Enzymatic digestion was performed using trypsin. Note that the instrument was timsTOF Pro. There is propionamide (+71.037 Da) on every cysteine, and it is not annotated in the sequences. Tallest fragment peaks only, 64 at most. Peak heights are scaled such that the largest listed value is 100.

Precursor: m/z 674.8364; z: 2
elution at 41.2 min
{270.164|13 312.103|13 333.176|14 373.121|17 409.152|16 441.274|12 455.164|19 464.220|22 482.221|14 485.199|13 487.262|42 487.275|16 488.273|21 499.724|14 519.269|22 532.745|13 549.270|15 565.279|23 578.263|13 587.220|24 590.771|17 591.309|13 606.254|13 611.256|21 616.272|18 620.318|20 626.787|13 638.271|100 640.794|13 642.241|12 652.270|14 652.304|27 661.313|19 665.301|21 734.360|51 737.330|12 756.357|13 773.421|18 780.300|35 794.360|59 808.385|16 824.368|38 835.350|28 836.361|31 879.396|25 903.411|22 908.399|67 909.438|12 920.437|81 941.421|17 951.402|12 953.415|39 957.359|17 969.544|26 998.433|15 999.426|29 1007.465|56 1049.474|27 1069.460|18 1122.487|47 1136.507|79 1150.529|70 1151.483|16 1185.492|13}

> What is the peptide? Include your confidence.
IVEVNGVCMEGK 99%

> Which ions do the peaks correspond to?
* 333.176 = y3
* 464.220 = y4
* 638.271 = y5
* 737.330 = y6
* 794.360 = y7
* 908.399 = y8
* 1007.465 = y9
* 1136.507 = y10
* 441.274 = b4

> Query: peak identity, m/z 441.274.
m/z 441.274 represents b4, namely the first 4 residues (IVEV), charge 1+.